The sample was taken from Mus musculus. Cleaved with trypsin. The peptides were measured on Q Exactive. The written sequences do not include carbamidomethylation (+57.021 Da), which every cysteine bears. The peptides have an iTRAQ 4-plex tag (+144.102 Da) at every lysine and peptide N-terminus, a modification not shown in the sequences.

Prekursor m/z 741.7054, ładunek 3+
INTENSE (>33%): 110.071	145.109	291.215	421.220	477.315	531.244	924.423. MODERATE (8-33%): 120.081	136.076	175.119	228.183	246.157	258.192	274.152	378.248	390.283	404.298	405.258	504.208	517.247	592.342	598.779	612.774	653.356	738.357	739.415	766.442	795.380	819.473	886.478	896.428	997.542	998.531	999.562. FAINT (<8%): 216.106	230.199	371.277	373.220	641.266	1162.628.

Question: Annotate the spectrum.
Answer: 291.215 (y1 +K), 390.283 (y2 +V), 477.315 (y3 +S), 592.342 (y4 +D), 739.415 (y5 +F), 886.478 (y6 +F), 999.562 (y7 +I), 1162.628 (y8 +Y), 274.152 (b1 +E), 421.220 (b2 +F), 738.357 (b5 +PYG), 795.380 (b6 +G), 924.423 (b7 +E), 531.244 (b8++ +H), 612.774 (b9++ +Y), 246.157 (a1), 896.428 (a7), 504.208 (internal-PYGGE), 641.266 (internal-PYGGEH), 110.071 (immonium H), 120.081 (immonium F), 136.076 (immonium Y), 145.109 (intact tag)

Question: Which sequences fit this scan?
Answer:
1. EFPYGGEHYIFFDSVK (confident, 99%)

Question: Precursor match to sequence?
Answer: The deviation from the calculated m/z of 741.7049 is +0.7 ppm.

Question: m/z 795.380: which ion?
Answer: m/z 795.380 is b6: the first 6 residues (EFPYGG), charge 1+.

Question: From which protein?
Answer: Zonadhesin (Zan, O88799), residues 418 to 433 (other genes whose proteins hold it: 1).